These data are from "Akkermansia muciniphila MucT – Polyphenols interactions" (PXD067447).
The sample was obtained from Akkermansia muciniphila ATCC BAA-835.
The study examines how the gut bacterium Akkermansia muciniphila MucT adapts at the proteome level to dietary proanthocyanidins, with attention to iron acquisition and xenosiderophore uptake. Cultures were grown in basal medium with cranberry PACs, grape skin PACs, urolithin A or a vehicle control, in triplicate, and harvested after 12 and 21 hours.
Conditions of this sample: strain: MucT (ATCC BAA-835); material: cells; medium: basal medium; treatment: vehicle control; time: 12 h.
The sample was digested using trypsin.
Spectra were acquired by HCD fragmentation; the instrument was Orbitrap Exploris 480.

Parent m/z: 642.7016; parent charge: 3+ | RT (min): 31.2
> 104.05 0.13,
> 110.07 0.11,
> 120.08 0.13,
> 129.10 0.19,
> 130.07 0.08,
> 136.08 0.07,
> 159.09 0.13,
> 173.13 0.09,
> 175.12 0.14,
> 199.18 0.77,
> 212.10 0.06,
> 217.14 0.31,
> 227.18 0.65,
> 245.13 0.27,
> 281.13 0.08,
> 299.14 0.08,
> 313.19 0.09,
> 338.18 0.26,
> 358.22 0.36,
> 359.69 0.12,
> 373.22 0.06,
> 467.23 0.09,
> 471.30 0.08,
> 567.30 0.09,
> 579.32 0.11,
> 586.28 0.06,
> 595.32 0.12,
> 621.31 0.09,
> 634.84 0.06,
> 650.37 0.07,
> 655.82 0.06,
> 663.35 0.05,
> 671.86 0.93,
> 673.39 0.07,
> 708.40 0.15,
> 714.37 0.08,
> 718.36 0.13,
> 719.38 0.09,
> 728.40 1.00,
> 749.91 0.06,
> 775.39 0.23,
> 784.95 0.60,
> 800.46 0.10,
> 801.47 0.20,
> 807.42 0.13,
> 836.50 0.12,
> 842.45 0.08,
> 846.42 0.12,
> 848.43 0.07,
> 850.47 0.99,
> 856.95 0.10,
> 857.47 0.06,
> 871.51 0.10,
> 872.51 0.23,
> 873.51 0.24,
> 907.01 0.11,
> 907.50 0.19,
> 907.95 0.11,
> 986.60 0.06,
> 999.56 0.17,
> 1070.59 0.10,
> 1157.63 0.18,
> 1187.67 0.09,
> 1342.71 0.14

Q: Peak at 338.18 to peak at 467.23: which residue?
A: Gap of 129.05 observed, consistent with residue mass 129.04 for glutamate (E).

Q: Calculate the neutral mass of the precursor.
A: It is 1925.083 Da, since (m/z − 1.00728) × 3 gives that value.

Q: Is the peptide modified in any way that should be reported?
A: No modifications to list.

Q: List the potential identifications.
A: LLMLLGQSAYKLKEYR
Conf.: 99%

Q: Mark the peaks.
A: 104.05 (imm. M); 136.08 (imm. Y); 175.12 (y(1)); 199.18 (a(2)); 217.14 (LM-CO internal); 227.18 (b(2)); 245.13 (LM internal); 338.18 (y(2)); 358.22 (b(3)); 467.23 (y(3)); 471.30 (b(4)); 579.32 (y(9)^2+); 595.32 (y(4)); 634.84 (y(10)-NH3^2+); 663.35 (y(11)-NH3^2+); 671.86 (y(11)^2+); 708.40 (y(5)); 728.40 (y(12)^2+); 784.95 (y(13)^2+); 836.50 (y(6)); 850.47 (y(14)^2+); 907.01 (y(15)^2+); 999.56 (y(7)); 1070.59 (y(8)); 1157.63 (y(9)); 1342.71 (y(11))
Probable co-eluting peptide: NKNHPCVIMWSLGNEAGPGQNFR, charge 4, m/z 643.06; its peaks: 621.31 (y(5)); 718.36 (y(6)); 775.39 (y(7)); 846.42 (y(8))